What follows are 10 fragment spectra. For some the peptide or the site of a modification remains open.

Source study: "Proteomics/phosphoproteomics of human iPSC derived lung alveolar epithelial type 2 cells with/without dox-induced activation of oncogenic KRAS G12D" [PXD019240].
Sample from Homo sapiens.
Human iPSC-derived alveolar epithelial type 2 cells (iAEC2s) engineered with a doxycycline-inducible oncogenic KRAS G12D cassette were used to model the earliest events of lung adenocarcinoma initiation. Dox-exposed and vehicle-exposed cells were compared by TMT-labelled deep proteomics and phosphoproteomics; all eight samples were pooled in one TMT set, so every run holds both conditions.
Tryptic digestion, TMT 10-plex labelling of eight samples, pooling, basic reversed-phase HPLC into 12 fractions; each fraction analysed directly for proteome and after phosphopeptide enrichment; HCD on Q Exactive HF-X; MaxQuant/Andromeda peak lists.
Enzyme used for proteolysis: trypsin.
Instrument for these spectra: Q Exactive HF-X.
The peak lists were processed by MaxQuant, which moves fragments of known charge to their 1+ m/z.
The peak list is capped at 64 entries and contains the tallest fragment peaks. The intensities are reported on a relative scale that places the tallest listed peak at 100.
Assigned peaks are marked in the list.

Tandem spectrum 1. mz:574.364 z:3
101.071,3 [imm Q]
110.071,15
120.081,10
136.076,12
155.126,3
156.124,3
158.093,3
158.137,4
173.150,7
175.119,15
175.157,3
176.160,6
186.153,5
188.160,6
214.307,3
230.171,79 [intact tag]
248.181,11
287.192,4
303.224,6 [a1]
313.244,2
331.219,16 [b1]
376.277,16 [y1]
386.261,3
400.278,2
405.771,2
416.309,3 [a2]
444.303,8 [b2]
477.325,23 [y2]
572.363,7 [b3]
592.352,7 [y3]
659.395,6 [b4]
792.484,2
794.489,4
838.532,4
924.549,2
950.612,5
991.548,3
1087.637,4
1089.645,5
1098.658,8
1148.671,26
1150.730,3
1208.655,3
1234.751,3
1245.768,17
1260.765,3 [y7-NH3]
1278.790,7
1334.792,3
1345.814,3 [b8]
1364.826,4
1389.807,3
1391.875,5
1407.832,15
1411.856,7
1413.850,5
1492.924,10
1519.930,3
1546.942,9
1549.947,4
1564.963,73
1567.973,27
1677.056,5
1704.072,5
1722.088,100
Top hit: [TMT6plex]-TIQSLK[TMT6plex]DTK[TMT6plex] - very likely, 90%

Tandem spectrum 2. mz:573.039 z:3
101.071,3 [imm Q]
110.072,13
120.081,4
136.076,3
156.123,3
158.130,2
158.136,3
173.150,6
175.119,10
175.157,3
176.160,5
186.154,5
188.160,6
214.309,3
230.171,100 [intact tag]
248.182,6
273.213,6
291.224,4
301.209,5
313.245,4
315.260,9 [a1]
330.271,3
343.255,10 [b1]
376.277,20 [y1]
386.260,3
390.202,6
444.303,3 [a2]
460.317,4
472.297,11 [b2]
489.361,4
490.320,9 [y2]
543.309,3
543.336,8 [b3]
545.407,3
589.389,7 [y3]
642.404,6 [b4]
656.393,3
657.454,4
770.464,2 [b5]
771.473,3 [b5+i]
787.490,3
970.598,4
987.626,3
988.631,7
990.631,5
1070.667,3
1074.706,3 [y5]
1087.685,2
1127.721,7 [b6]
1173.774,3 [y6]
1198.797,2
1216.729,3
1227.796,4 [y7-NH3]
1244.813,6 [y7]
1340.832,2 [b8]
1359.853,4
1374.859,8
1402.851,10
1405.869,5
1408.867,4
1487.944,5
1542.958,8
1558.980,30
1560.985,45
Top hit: [TMT6plex]-IEAVQK[TMT6plex]VNK[TMT6plex] picked at isotope +1 - near certain, 99%

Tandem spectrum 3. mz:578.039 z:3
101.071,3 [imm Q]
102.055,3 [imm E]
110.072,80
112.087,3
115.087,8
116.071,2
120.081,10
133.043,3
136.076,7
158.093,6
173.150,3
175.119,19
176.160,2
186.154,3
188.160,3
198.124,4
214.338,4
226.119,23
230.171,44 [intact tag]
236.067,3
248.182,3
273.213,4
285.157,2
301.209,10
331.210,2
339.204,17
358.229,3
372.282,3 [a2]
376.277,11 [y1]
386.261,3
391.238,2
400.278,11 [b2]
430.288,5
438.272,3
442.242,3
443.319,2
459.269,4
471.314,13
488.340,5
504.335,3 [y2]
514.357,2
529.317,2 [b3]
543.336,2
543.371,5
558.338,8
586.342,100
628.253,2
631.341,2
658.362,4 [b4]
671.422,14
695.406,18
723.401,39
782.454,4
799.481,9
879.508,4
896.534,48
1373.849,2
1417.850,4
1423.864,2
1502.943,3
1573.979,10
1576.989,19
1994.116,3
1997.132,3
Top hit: [TMT6plex]-GLEELVK[TMT6plex]QK[TMT6plex] picked at isotope +1 - likely, 65%

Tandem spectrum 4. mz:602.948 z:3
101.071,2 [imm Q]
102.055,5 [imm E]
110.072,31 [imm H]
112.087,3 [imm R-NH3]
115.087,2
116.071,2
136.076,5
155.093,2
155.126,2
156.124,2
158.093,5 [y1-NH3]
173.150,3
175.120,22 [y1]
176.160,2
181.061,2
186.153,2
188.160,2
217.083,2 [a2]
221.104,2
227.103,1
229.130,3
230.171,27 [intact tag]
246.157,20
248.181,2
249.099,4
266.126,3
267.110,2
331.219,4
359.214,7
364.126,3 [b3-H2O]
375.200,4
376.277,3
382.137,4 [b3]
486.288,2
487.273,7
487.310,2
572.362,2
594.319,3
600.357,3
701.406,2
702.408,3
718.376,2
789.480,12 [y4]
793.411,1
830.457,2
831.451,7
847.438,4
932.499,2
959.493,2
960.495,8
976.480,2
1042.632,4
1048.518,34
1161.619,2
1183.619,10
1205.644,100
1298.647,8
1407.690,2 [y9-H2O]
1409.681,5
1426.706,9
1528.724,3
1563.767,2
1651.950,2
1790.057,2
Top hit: DEHQDFMDEQK[TMT6plex]R - toss-up, 50%

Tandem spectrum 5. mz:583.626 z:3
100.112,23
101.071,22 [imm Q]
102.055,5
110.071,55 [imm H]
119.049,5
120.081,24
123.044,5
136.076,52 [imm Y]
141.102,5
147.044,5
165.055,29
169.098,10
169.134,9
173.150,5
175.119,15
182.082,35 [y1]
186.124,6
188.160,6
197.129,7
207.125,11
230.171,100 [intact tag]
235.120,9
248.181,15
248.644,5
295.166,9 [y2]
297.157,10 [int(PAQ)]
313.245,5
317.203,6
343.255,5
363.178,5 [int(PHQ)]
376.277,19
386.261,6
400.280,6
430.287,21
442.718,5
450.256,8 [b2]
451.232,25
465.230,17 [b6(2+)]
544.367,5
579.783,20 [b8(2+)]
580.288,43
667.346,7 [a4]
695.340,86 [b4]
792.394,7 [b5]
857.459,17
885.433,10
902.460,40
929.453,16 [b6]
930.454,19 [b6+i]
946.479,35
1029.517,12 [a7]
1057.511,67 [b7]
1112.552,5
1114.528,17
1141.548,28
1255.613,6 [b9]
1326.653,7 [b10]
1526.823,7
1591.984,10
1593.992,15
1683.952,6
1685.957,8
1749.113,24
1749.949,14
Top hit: [TMT6plex]-YGMNPHQTPAQLY - near certain, 99%

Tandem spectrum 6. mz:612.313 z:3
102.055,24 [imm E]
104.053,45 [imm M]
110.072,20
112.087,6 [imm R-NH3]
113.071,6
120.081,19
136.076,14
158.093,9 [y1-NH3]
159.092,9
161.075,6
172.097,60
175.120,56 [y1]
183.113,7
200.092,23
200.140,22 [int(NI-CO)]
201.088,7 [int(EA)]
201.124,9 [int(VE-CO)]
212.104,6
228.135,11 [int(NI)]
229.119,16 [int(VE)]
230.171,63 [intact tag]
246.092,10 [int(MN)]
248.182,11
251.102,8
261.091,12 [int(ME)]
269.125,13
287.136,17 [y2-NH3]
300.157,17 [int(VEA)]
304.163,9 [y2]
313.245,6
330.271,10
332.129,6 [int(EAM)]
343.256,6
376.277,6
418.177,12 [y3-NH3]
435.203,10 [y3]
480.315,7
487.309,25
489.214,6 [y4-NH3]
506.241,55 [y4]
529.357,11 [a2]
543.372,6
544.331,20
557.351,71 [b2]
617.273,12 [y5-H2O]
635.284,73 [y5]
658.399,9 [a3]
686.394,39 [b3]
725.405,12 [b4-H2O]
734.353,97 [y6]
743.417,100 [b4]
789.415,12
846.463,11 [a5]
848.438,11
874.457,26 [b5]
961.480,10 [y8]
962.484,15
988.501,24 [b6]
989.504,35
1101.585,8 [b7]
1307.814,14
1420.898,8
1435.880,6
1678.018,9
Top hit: [TMT6plex]-VK[Succinyl]EGMNIVEAMER - very likely, 90%

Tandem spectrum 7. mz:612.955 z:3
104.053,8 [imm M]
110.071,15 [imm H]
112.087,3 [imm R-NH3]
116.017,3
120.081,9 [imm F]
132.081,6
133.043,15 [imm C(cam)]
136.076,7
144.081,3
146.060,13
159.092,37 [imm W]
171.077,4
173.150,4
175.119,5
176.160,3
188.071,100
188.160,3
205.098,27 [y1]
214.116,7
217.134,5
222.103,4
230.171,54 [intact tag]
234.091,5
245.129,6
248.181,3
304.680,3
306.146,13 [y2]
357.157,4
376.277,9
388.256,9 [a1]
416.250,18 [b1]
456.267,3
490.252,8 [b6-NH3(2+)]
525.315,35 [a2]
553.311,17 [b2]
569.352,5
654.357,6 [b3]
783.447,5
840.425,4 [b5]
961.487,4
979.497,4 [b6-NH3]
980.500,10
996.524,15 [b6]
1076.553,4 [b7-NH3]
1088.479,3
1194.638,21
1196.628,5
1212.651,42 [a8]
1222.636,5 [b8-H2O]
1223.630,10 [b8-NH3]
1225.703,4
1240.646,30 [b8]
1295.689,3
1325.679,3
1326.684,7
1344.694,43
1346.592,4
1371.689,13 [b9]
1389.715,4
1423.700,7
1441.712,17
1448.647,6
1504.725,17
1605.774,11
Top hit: [TMT6plex]-WHTGERPFMC[Carbamidomethyl]TW - near certain, 99%

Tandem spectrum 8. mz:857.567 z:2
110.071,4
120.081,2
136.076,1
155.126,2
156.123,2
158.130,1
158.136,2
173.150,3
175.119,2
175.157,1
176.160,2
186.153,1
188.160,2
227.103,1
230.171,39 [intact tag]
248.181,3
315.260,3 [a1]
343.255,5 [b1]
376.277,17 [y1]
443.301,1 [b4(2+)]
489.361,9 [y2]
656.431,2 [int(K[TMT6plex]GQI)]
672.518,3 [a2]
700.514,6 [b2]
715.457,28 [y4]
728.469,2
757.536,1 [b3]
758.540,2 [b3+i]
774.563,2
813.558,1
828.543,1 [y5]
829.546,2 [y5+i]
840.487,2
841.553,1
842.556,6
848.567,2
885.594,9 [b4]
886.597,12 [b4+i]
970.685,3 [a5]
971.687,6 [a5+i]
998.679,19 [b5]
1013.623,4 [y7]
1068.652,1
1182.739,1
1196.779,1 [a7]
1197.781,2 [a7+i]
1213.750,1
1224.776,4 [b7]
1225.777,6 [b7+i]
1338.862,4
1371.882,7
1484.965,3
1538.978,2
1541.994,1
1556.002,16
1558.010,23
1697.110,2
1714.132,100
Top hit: [TMT6plex]-LK[TMT6plex]GQIPEIK[TMT6plex] picked at isotope +1 - near certain, 99%

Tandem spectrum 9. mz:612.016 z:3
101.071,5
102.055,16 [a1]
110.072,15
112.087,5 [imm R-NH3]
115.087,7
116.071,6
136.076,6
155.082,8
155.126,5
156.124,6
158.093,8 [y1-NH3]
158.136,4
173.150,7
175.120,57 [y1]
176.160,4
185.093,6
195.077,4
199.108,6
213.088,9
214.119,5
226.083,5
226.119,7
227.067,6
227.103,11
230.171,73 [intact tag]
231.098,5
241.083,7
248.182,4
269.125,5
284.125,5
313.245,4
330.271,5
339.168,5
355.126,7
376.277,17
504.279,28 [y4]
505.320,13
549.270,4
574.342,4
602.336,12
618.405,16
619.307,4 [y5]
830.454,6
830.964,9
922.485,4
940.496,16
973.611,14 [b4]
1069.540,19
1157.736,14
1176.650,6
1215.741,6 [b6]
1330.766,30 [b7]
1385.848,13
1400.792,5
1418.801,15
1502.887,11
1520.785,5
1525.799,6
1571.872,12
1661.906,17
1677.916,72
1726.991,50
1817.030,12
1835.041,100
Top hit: EK[TMT6plex]K[TMT6plex]ELEDSLER - likely, 65%

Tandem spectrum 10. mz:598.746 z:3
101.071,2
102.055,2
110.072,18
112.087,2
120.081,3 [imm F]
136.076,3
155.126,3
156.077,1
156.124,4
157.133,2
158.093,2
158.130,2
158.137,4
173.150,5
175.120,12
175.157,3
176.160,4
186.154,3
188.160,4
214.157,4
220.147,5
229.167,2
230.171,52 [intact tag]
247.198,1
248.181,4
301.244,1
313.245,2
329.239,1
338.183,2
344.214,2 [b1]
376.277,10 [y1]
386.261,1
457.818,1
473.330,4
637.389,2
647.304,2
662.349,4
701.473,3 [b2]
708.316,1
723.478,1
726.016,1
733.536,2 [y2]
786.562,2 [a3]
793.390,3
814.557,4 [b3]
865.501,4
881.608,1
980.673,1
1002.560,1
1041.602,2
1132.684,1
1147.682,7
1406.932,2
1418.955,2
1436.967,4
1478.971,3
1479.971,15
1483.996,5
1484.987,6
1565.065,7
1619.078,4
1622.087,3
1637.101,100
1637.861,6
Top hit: [TMT6plex]-NK[TMT6plex]LVFK[TMT6plex]K[TMT6plex] picked at isotope +1 - toss-up, 55%